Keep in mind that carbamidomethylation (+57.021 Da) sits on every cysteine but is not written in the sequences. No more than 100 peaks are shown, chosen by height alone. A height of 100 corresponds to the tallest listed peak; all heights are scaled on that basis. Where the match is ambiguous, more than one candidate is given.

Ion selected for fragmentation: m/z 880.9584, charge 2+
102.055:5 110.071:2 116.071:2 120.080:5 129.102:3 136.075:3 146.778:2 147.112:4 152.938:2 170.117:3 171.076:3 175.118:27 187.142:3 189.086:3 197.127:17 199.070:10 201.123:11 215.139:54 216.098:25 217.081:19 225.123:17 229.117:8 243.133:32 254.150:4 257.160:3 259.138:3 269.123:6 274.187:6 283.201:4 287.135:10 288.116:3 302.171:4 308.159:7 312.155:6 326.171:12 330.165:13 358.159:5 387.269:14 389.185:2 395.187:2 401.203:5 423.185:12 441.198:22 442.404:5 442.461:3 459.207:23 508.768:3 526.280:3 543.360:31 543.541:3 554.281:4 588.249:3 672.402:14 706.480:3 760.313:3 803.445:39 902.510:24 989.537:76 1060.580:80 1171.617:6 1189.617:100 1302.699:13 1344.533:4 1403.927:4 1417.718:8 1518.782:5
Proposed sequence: ELTDIEASVMEGVIVR, probability 0.99
Mods: none
Calculated monoisotopic mass: 1759.9026 Da
Precursor error: -0.2 ppm
Intensity explained: 81%
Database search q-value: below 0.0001
Observed mass: 1759.902 Da
Stretches of unproven order: E1-L2, G12-V13
Annotated peaks: 175.118 = y1, 274.187 = y2, 387.269 = y3, 543.360 = y5, 672.402 = y6, 803.445 = y7, 902.510 = y8, 989.537 = y9, 1060.580 = y10, 1189.617 = y11, 1302.699 = y12, 1417.718 = y13, 1518.782 = y14, 243.133 = b2, 459.207 = b4, 257.160 = y2-NH3, 1171.617 = y11-H2O, 225.123 = b2-H2O, 326.171 = b3-H2O, 441.198 = b4-H2O, 554.281 = b5-H2O, 102.055 = a1, 215.139 = a2, 189.086 = int. TD-CO, 199.070 = int. TD-H2O, 201.123 = int. DI-CO, 217.081 = int. TD, 229.117 = int. DI, 288.116 = int. EAS, 312.155 = int. LTD-H2O, 330.165 = int. LTD, 358.159 = int. DIE, 389.185 = int. ASVM, 401.203 = int. IEAS

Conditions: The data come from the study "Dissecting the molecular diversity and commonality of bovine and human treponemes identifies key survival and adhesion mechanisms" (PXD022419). Experimental condition: material: cell pellet. Peptides were produced with trypsin as the protease. MS used: Q Exactive.